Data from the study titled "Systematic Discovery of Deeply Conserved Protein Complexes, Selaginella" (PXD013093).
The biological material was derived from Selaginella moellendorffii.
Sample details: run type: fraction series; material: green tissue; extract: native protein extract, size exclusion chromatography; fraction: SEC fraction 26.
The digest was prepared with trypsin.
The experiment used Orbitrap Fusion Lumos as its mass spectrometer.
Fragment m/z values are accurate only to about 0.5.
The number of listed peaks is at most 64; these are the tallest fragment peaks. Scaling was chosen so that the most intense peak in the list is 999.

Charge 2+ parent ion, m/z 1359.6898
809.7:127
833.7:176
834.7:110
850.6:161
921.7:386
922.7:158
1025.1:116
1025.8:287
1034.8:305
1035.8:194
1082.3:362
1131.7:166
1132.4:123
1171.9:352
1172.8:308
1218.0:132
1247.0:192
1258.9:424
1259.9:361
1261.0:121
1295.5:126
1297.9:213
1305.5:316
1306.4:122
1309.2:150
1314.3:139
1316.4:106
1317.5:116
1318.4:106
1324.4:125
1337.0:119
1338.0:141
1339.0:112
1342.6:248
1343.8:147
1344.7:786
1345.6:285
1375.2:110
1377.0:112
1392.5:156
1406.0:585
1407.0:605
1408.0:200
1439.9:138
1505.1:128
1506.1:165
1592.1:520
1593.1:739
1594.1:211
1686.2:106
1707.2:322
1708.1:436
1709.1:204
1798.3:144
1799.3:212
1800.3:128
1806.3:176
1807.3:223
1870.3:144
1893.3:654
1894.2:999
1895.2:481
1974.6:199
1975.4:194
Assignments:
y6	850.6
y7 +A	921.7
y8 +L	1034.8
y9 +H	1171.9
y10 +S	1258.9
y11 +F	1406.0
y12 +V	1505.1
y13 +S	1592.1
y14 +D	1707.2
y15 +V	1806.3
y16 +S	1893.3
b17	1798.3
y6-NH3	833.7
b8-NH3	809.7
y6-NH3 M+1	834.7
y7 M+1	922.7
y8 M+1	1035.8
y9 M+1	1172.8
y10 M+1	1259.9
y11 M+1	1407.0
y15 M+1	1807.3
Call: INTEVLGVSVDSVFSHLAW[+31.9898]VQTER
Probability: 80%
Next best: something unlisted - 20%